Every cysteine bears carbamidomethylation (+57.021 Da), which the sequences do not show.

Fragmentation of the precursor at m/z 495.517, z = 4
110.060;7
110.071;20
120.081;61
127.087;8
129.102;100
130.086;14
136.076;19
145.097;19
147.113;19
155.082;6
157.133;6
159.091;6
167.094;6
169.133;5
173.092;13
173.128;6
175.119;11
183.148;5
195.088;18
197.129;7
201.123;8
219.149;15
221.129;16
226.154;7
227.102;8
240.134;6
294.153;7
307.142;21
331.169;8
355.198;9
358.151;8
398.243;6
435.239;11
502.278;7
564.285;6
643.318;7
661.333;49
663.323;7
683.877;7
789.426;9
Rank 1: ATFVGHYSITLKPEKCK [99%]
Modifications: only the fixed ones
Measured neutral mass: 1978.039 Da
Stretches of unproven order: A1-T2, F3-H6, Y7-I9, T10-L11
Peak annotations: imm(H) = 110.07; imm(F) = 120.08; y(1)-H2O = 129.10; y(1)-NH3 = 130.09; imm(Y) = 136.08; a(2) = 145.10; y(1) = 147.11; b(2)-H2O = 155.08; internal GH-CO = 167.09; b(2) = 173.09; internal SI-CO = 173.13; internal GH = 195.09; internal SI = 201.12; internal KP = 226.15; internal PE = 227.10; y(2) = 307.14; y(5)++ = 331.17; internal KPE = 355.20; internal GHY = 358.15; y(3) = 435.24; y(8)++ = 502.28; y(4) = 564.29; y(5)-H2O = 643.32; y(5) = 661.33; y(11)++ = 683.88; y(6) = 789.43

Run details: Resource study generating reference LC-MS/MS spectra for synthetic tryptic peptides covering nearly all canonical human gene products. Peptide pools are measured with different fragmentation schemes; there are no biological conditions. Sample details: run type: standard. The data were collected using HCD fragmentation. These are synthetic peptides, not a digest.